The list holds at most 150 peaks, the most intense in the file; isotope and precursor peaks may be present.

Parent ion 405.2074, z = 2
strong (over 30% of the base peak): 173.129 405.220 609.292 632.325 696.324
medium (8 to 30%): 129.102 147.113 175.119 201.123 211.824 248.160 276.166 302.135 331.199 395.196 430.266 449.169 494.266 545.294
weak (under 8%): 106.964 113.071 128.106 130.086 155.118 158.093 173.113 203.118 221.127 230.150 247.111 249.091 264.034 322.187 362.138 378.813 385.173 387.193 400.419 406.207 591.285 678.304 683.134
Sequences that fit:
* ISDVM(+15.99)TK | near certain
Molecular formula: C33H60N8O13S; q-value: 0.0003; Protein match: Inosine-5'-monophosphate dehydrogenase (guaB, P21879); Protein's organism: Bacillus subtilis; Observed mass: 808.400 Da
Identified fragments:
147.113: y_1
248.160: y_2
395.196: y_3
494.266: y_4
609.292: y_5
696.324: y_6
201.123: b_2
129.102: y_1-H2O
130.086: y_1-NH3
230.150: y_2-H2O
331.199: y_3-CH4SO
430.266: y_4-CH4SO
545.294: y_5-CH4SO
591.285: y_5-H2O
632.325: y_6-CH4SO
173.129: a_2
247.111: internal VM(+15.99)
249.091: internal M(+15.99)T
302.135: internal SDV
362.138: internal DVM(+15.99)
449.169: internal SDVM(+15.99)

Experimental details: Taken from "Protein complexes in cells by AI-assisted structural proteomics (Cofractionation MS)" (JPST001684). The sample was sourced from Bacillus subtilis subsp. subtilis str. 168. The sample: strain: 168. Enzyme used for proteolysis: trypsin. Instrument used: Q Exactive.